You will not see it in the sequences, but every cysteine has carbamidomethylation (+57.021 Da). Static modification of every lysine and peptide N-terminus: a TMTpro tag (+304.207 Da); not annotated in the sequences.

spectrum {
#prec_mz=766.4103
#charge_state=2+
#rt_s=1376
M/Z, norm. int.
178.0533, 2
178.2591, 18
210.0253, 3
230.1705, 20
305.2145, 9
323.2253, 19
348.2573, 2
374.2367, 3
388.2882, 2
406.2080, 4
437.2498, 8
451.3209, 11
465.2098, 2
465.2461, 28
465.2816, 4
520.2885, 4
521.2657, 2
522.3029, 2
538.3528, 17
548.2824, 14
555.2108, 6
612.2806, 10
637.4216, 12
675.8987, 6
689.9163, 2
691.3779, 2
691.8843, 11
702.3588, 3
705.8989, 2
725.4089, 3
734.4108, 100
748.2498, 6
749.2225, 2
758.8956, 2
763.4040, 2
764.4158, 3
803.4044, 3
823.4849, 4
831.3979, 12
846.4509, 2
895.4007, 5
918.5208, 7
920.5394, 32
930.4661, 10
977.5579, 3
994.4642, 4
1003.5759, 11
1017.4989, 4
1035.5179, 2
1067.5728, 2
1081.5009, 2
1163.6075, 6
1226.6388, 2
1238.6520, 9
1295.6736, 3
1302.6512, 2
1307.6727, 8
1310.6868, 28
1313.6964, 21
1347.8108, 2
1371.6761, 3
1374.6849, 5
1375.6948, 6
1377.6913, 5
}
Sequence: CM(ox)PGEVSK - very high
Modified residues: oxidation on M2; Monoisotopic mass: 1530.8031 Da; Bond coverage: 6 of 7; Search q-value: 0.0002; Taxon: Mus musculus; Measured neutral mass: 1530.806 Da; Residues the ladder does not order: G4-E5
Assignments: 305.2145: tag ion; 437.2498: a1; 451.3209: y1; 465.2461: b1; 538.3528: y2; 548.2824: b2-CH4SO; 612.2806: b2; 637.4216: y3; 702.3588: b4-CH4SO; 734.4108: precursor-CH4SO^2; 823.4849: y5; 831.3979: b5-CH4SO; 895.4007: b5; 920.5394: y6; 930.4661: b6-CH4SO; 994.4642: b6; 1003.5759: y7-CH4SO; 1017.4989: b7-CH4SO; 1067.5728: y7; 1081.5009: b7

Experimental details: The sample under study is from Mus musculus. Sample conditions: material: heart. enzyme=trypsin. Mass spectrometer Orbitrap Fusion Lumos, fragmentation HCD.